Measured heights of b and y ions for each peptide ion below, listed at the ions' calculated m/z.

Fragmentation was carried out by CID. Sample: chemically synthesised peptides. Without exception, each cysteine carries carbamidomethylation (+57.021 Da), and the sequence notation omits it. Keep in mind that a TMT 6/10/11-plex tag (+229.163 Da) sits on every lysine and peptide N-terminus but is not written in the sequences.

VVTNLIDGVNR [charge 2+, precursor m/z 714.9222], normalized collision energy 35
289.162 10 y2+
329.239 210 b1+
428.307 240 b2+
445.252 999 y4+
529.355 70 b3+
560.279 50 y5+
643.398 140 b4+
673.363 50 y6+
756.482 240 b5+
786.447 50 y7+
869.566 160 b6+
900.490 70 y8+
984.593 849 b7+
1001.537 190 y9+
1041.614 60 b8+
1100.606 290 y10+
1140.683 60 b9+
1254.725 60 b10+

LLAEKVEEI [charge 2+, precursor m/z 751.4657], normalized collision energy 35
343.254 160 b1+
456.338 130 b2+
507.342 300 b5++
527.375 90 b3+
556.876 260 b6++
580.342 10 y8++
621.397 559 b7++
656.418 130 b4+
685.918 999 b8++
846.513 110 y5+
975.556 110 y6+
1013.676 20 b5+
1046.593 190 y7+
1112.744 20 b6+
1159.677 240 y8+

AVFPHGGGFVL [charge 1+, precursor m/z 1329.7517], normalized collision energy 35
400.276 60 b2+
547.344 270 b3+
549.303 10 y6+
644.397 30 b4+
686.362 170 y7+
781.456 260 b5+
783.415 460 y8+
838.477 140 b6+
895.499 110 b7+
930.483 220 y9+
952.520 130 b8+
1029.552 140 y10+
1099.589 579 b9+
1198.657 999 b10+

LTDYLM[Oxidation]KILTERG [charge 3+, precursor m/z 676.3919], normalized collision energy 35
232.140 102 y2+
343.254 115 b1+
344.703 13 y6++
361.183 38 y3+
444.302 64 b2+
462.231 90 y4+
523.332 64 y7++
559.329 986 b3+
575.315 115 y5+
596.850 51 y8++
653.392 102 y9++
688.399 64 y6+
722.392 115 b4+
726.930 256 b8++
734.923 999 y10++
783.472 320 b9++
792.437 51 y11++
833.996 51 b10++
835.476 64 b5+
842.961 192 y12++
898.518 243 b11++